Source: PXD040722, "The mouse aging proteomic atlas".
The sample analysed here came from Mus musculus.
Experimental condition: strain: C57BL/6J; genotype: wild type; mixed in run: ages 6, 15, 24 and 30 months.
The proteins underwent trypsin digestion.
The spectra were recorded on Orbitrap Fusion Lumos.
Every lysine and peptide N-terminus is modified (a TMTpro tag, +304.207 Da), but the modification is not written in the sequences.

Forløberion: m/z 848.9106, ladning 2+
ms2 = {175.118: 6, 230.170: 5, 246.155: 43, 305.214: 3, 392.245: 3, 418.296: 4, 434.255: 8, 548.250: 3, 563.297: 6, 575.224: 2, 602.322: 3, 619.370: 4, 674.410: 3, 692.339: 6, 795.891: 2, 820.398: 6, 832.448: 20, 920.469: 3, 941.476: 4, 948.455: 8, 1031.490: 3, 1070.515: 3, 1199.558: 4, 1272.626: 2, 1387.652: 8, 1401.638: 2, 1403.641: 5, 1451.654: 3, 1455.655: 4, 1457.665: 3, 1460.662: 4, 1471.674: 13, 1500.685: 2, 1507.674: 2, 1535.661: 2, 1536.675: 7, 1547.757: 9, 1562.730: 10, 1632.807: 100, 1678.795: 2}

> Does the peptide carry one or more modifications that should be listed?
Yes, this peptide carries oxidation on M6.

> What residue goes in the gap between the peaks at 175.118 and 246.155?
The difference is 71.037, which corresponds to alanine (A), residue mass 71.037.

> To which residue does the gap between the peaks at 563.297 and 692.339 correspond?
Delta = 129.042; match: glutamate (E) (residue mass 129.043).

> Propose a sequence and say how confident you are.
- EEEQQM[Oxidation]LQDAR (confidence 0.99)

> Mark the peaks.
m/z 175.118: y1+
m/z 246.155: y2+
m/z 305.214: intact tag
m/z 434.255: b1+
m/z 563.297: b2+
m/z 602.322: y5+
m/z 692.339: b3+
m/z 820.398: b4+
m/z 941.476: y8-CH4SO+
m/z 948.455: b5+
m/z 1031.490: b6-CH4SO+
m/z 1070.515: y9-CH4SO+
m/z 1199.558: y10-CH4SO+
m/z 1272.626: b8-CH4SO+
m/z 1387.652: b9-CH4SO+
m/z 1451.654: b9+

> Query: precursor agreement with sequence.
The expected m/z is 848.9102, making the error +0.5 ppm.